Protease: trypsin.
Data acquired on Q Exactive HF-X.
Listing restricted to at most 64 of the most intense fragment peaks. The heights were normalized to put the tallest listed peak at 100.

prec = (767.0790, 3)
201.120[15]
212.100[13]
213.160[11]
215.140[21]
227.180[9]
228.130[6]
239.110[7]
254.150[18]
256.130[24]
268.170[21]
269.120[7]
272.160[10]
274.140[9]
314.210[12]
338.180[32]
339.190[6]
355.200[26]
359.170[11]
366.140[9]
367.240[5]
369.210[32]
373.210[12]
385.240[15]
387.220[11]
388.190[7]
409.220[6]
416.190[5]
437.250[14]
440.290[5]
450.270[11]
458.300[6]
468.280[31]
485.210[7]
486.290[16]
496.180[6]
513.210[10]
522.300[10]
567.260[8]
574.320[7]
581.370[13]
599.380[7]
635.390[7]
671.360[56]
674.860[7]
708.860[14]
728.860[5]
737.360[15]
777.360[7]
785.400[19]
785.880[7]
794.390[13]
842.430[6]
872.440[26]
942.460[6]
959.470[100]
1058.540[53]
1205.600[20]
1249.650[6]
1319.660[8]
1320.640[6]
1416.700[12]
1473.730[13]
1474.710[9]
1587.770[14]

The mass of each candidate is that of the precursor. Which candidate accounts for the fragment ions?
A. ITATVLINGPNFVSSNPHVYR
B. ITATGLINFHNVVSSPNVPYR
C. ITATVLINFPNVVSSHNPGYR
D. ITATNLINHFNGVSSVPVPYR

Choose A, ITATVLINGPNFVSSNPHVYR.

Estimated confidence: 99%
Fragment assignments: {"internal VL": 213.160, "b(2)": 215.140, "internal ATV-H2O": 254.150, "internal TAT-H2O": 256.130, "b(3)-H2O": 268.170, "internal ATV": 272.160, "internal TAT": 274.140, "internal TVL": 314.210, "y(2)": 338.180, "internal PNF": 359.170, "b(4)-H2O": 369.210, "internal TATV": 373.210, "b(4)": 387.220, "internal GPNF": 416.190, "y(3)": 437.250, "internal VLIN": 440.290, "a(5)": 458.300, "b(5)-H2O": 468.280, "b(5)": 486.290, "y(4)": 574.320, "b(6)-H2O": 581.370, "b(6)": 599.380, "y(5)": 671.360, "y(12)^2+": 708.860, "y(13)-NH3^2+": 728.860, "y(13)^2+": 737.360, "y(6)": 785.400, "y(14)-NH3^2+": 785.880, "y(14)^2+": 794.390, "y(15)-NH3^2+": 842.430, "y(7)": 872.440, "y(8)-NH3": 942.460, "y(8)": 959.470, "y(9)": 1058.540, "y(10)": 1205.600, "y(11)": 1319.660, "y(12)": 1416.700, "y(13)": 1473.730, "y(14)": 1587.770}